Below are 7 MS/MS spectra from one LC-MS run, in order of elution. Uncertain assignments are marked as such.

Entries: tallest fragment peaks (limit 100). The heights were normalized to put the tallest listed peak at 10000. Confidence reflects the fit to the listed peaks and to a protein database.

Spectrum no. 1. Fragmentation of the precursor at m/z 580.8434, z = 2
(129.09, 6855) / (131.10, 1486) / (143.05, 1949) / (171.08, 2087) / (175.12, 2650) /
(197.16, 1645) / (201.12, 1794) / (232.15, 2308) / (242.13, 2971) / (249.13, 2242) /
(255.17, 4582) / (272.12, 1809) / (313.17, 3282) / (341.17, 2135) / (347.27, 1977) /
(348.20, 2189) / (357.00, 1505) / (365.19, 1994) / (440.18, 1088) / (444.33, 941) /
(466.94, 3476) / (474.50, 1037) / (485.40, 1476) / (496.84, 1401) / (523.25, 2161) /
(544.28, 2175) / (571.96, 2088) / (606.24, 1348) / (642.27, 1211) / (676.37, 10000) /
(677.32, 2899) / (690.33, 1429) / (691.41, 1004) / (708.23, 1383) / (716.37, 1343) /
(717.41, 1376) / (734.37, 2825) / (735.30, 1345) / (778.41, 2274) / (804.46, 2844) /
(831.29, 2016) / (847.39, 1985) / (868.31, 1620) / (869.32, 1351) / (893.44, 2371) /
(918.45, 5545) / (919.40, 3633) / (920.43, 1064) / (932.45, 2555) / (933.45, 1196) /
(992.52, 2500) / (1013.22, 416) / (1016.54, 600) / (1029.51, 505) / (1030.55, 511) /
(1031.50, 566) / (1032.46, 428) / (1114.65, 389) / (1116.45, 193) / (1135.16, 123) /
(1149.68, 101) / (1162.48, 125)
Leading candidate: KNNGVYKIPK (60%)
Fragment matches: y1-H2O (129.09), b3 or y3 (357.00), y4 (485.40), prec-H2O++ (571.96), b6 (676.37), b6 isotope (677.32), y7 or b7 (804.46), y8 (918.45), y8 isotope (919.40)

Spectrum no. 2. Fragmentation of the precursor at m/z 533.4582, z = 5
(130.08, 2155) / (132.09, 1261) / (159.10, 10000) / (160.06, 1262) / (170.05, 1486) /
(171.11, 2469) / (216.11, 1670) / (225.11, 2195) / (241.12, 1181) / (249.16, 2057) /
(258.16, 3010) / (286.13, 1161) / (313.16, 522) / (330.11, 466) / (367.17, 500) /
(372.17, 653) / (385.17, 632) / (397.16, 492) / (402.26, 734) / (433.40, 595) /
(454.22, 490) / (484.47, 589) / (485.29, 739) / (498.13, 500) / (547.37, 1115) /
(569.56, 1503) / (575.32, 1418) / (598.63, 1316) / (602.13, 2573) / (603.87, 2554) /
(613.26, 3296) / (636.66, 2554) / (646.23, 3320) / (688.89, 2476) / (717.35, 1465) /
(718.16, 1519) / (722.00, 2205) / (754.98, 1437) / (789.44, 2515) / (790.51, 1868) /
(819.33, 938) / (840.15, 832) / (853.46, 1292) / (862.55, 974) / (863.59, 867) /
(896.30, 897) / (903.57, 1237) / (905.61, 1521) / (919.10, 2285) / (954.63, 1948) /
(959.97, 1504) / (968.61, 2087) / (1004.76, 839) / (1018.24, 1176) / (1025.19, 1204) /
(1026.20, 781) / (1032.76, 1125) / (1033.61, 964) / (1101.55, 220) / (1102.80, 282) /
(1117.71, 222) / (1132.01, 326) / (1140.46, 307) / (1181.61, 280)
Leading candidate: AEPAM[Oxidation]PGRLYVHPDSPATGAHWMR (90%)
Fragment matches: immonium W (159.10), b5-H2O (498.13), b6 (613.26), b18+++ (636.66), y21+++ (789.44), b15++ (819.33), b17++ (903.57), b20++ (1018.24)

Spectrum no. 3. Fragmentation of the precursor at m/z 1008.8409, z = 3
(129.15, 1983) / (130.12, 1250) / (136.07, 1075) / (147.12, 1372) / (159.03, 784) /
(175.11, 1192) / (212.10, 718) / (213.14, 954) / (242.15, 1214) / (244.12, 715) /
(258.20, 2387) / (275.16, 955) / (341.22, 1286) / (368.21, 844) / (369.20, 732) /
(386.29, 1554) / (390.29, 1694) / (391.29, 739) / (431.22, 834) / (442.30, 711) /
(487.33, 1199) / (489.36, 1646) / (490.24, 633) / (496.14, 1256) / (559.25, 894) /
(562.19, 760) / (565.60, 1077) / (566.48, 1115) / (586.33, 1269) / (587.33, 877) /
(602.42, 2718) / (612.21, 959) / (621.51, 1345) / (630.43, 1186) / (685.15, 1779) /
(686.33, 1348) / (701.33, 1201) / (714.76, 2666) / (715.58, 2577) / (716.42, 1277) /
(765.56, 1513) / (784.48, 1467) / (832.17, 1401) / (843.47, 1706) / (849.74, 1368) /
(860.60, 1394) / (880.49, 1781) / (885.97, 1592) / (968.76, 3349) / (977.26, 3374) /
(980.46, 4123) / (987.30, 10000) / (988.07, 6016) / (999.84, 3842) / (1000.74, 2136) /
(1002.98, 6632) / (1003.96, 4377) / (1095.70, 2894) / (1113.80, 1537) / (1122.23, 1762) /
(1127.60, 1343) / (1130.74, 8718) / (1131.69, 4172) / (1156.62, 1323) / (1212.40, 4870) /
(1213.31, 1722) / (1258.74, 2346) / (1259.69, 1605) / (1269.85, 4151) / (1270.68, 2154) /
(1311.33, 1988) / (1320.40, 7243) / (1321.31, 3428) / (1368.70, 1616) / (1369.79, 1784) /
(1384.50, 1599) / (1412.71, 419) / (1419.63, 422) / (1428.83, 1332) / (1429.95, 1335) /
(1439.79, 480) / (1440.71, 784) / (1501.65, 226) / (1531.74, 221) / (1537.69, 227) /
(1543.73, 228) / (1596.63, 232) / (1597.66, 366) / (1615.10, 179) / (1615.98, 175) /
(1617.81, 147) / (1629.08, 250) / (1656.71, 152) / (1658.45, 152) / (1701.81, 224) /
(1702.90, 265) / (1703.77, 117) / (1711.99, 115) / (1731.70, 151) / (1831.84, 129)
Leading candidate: SGLQTDYATEKESADGLQGETQLLVSRK (99%)
Fragment matches: y1-H2O (129.15), immonium Y (136.07), y1 (147.12), b5++ (244.12), b3 (258.20), b4-H2O (368.21), b4 (386.29), y3 (390.29), b5 (487.33), y4 (489.36), y4 isotope (490.24), y5 (602.42), y6 (715.58), y6 isotope (716.42), y7 (843.47), y24+++ (880.49), y18++ (980.46), prec-H2O+++ (1002.98), y10 (1130.74), y10 isotope (1131.69), y22++ or b23++ (1212.40), y11 (1258.74), y11 isotope (1259.69), y23++ (1269.85), y24-H2O++ (1311.33), y24++ (1320.40), y25++ (1384.50), y13 (1428.83), y13 isotope (1429.95), b27++ (1439.79), y26++ (1440.71), b15 (1596.63)

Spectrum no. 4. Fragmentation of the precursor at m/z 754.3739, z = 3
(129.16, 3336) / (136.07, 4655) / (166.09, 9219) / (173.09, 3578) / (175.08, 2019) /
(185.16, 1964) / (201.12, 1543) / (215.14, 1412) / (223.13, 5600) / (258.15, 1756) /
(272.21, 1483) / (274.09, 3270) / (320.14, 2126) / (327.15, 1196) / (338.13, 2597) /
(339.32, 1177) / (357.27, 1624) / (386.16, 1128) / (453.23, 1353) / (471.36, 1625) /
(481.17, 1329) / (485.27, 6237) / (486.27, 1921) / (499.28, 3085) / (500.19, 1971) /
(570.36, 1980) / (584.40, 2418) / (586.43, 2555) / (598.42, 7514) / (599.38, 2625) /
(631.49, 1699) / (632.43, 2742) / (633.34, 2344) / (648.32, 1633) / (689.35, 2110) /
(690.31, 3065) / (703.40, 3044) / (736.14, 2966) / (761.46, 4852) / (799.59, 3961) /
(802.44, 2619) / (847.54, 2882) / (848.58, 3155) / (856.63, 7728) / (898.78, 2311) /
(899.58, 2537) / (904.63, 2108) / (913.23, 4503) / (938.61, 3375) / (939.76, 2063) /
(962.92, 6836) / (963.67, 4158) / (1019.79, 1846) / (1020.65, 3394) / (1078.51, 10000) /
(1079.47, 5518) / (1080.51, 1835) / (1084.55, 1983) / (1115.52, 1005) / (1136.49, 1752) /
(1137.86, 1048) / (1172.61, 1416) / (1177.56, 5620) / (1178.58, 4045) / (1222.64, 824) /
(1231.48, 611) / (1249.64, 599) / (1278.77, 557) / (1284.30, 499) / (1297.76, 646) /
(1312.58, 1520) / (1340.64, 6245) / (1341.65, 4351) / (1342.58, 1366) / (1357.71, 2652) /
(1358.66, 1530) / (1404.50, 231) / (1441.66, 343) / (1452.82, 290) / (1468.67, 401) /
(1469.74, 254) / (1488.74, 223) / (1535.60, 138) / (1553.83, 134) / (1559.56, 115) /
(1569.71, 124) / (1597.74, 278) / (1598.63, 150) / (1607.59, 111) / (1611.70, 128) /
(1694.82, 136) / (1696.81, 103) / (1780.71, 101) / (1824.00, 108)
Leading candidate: RTQIVYSDDVYKENLVDGF (99%)
Fragment matches: a1 (129.16), immonium Y (136.07), y1 (166.09), y2 (223.13), b2 (258.15), y3-H2O (320.14), y3 (338.13), b3 (386.16), a4 (471.36), b4 (499.28), a5 (570.36), b5 (598.42), b5 isotope (599.38), b6 (761.46), b13++ (799.59), b14-H2O++ (847.54), b7 (848.58), b14++ (856.63), b15++ (913.23), y16++ (938.61), b16++ (962.92), b9 (1078.51), b9 isotope (1079.47), y9 (1084.55), b10 (1177.56), b10 isotope (1178.58), b11 (1340.64), b11 isotope (1341.65), b12 (1468.67), b12 isotope (1469.74), b13 (1597.74), b13 isotope (1598.63)

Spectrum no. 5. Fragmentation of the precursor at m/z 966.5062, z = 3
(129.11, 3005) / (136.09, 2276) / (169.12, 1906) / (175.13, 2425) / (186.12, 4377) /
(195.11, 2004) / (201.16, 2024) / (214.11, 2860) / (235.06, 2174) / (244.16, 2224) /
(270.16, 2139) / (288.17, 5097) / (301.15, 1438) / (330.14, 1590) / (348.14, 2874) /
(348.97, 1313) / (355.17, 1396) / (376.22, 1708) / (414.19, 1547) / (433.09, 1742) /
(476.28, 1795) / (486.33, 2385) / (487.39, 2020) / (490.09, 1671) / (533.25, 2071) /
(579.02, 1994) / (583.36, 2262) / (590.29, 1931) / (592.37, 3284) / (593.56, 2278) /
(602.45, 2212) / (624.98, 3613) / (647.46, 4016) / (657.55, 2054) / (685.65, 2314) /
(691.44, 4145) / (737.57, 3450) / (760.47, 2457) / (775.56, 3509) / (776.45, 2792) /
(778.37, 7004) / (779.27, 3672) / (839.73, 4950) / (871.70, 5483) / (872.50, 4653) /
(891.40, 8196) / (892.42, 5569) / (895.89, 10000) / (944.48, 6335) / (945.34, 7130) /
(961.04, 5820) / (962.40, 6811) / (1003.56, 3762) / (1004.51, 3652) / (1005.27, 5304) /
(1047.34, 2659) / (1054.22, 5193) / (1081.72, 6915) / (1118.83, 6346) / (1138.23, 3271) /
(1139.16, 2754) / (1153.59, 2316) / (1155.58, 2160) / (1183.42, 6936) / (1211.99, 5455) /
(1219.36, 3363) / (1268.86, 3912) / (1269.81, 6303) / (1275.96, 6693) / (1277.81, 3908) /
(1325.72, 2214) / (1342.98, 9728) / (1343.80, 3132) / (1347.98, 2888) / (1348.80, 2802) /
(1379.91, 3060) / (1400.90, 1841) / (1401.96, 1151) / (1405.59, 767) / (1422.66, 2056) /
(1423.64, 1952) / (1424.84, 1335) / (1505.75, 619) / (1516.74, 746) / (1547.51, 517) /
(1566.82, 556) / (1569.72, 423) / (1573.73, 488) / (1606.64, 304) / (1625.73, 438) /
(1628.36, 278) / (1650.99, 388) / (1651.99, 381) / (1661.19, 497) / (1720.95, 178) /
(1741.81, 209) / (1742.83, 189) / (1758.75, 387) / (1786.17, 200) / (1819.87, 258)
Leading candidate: NVFDFLNEKLQGQAPGALEAGAAPAGRR (99%)
Fragment matches: y1 (175.13), a2 (186.12), b2 (214.11), b4 (476.28), y14++ (647.46), y17++ (775.56), y18++ (839.73), y19++ or y26+++ (895.89), y22++ (1081.72), y23++ (1138.23), y24++ (1211.99), y26++ (1342.98), b12 (1405.59), a13 (1505.75), b13-NH3 (1516.74), b16-NH3 (1741.81), b16-NH3 isotope (1742.83), b16 (1758.75)

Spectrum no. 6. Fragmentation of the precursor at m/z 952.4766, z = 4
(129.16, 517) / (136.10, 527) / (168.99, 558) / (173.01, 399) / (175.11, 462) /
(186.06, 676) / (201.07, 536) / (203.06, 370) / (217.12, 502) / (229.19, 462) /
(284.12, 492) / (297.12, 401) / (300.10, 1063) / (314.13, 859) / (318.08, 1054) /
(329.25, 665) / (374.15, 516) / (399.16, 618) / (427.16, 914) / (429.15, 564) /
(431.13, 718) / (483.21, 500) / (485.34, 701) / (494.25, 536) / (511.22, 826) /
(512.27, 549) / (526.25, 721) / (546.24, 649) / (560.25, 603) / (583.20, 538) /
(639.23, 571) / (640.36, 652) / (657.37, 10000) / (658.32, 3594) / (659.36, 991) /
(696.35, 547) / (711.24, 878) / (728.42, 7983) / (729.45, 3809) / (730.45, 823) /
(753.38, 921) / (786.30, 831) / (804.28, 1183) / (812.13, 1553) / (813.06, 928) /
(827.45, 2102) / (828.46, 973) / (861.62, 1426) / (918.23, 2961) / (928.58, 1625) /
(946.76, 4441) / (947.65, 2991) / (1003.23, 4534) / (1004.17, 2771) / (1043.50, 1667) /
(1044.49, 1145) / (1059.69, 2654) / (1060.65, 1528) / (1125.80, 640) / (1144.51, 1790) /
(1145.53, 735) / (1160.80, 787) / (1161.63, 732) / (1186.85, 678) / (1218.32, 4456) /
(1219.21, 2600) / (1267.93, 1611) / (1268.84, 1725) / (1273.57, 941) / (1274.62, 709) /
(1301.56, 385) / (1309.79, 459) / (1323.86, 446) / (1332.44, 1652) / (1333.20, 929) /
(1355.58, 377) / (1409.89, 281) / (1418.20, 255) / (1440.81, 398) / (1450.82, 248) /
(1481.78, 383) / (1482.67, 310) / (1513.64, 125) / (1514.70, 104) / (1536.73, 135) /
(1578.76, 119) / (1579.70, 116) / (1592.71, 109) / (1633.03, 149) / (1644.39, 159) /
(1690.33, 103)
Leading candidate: GQQLVMM[Oxidation]PNKHNVEVLGILSDDVETDTVAPGENLK (55%) / GQQLVM[Oxidation]MPNKHNVEVLGILSDDVETDTVAPGENLK (45%)
Positional isomers that this scan does not fully resolve.
Fragment matches (best match): y1-H2O (129.16), b2-NH3 (168.99), b2 (186.06), b3-NH3 (297.12), b3 (314.13), y3 (374.15), b4 (427.16), y4-H2O (485.34), b5 (526.25), y5 (560.25), y6 or b6 (657.37), y7 (728.42), y7 isotope (729.45), b7-H2O (786.30), b7 (804.28), b14++ (812.13), y8 (827.45), y8 isotope (828.46), b15++ (861.62), b16++ (918.23), y9 (928.58), b17++ (946.76), b18++ (1003.23), y10 (1043.50), y10 isotope (1044.49), b19++ (1059.69), y11 (1144.51), y11 isotope (1145.53), b21++ (1160.80), b22++ (1218.32), b23++ (1267.93), y12 (1273.57), y12 isotope (1274.62), b24++ or y25++ (1332.44), y13-NH3 (1355.58), b27-H2O++ (1481.78)

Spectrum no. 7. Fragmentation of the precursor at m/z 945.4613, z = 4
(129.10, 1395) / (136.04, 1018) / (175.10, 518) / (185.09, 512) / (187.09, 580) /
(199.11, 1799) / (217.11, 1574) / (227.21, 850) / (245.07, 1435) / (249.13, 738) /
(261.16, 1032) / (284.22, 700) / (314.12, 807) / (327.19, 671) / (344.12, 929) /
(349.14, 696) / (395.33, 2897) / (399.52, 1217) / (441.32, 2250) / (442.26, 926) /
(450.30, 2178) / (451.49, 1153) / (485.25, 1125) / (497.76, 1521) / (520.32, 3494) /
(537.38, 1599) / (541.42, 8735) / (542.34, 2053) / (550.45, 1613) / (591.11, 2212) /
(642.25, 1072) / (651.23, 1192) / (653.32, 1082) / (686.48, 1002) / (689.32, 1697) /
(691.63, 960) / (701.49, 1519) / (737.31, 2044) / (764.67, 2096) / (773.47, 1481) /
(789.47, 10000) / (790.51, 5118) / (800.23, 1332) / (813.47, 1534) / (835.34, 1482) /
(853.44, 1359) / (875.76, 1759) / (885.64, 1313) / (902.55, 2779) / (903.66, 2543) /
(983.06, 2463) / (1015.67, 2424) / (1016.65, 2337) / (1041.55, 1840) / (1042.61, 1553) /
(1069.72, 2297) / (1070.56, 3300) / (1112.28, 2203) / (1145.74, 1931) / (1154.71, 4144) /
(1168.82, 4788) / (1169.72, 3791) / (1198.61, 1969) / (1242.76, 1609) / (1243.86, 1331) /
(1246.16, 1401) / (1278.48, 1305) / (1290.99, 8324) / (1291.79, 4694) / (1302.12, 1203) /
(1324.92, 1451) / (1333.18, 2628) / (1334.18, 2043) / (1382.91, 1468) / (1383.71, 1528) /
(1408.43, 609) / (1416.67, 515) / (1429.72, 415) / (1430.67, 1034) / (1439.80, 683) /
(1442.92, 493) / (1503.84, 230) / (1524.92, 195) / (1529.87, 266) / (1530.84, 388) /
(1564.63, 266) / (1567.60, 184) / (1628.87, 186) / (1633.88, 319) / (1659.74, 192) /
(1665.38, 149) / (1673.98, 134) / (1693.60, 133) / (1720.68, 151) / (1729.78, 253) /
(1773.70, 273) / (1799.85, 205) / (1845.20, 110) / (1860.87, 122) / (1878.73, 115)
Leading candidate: KDEELSSALEKM[Oxidation]ENQSENNDIDEVIIPTAPLYK (90%)
Fragment matches: y1-H2O (129.10), immonium Y (136.04), b3++ (187.09), b2-NH3 (227.21), b7++ or y7++ (395.33), b4-NH3 (485.25), y4 (520.32), b12++ (689.32), y7 (789.47), y7 isotope (790.51), y8 (902.55), b17++ (983.06), y9 (1015.67), b20-H2O++ (1145.74), b20++ (1154.71), b23++ (1333.18), b24++ (1382.91)

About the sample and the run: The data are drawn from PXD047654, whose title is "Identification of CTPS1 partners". Sample organism: Homo sapiens. Sample conditions: strain: HEK293T; material: cells; extract: GFP-Trap immunoprecipitate, on-bead tryptic digest. Enzyme used for proteolysis: trypsin. MS/MS on Orbitrap Fusion, fragmentation by HCD. Expect fragment mass errors of up to 0.5 m/z.